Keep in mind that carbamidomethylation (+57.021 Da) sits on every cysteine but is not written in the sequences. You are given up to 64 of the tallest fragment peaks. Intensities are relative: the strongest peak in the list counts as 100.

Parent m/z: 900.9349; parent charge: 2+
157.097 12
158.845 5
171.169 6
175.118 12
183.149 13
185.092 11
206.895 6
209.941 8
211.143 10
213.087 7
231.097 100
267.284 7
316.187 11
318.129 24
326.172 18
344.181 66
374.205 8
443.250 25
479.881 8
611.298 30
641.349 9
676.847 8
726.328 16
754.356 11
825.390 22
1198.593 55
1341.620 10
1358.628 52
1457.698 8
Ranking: {"(fo)-TTLVCPYLVDTGMFR": "toss-up, 45%", "T(fo)TLVCPYLVDTGMFR": "long shot, 20%", "TT(fo)LVCPYLVDTGMFR": "long shot, 20%"}
Protein match: Retinol dehydrogenase 10 (RDH10, Q8IZV5); Protein positions: 238-252; Protein's organism: Homo sapiens
Fragment assignments (first sequence): y1 at 175.12; b2-H2O at 213.09; b2 at 231.10; a3 at 316.19; b3-H2O at 326.17; b3 at 344.18; int PYL at 374.21; b4 at 443.25; y5 at 611.30; y6 at 726.33; y7 at 825.39; y10 at 1198.59; y11 at 1358.63; y12 at 1457.70

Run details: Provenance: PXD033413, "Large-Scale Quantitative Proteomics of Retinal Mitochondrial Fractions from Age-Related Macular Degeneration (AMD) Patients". Sample species: Homo sapiens. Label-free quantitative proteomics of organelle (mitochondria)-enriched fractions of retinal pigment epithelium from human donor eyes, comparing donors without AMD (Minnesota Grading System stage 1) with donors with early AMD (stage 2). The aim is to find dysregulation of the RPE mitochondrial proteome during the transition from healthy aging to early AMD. Recorded for this sample: material: retinal pigment epithelium, organelle-enriched fraction; clinical group: early AMD (Minnesota Grading System stage 2). The protein sample was treated with trypsin for digestion. These spectra were measured on Orbitrap Fusion Lumos.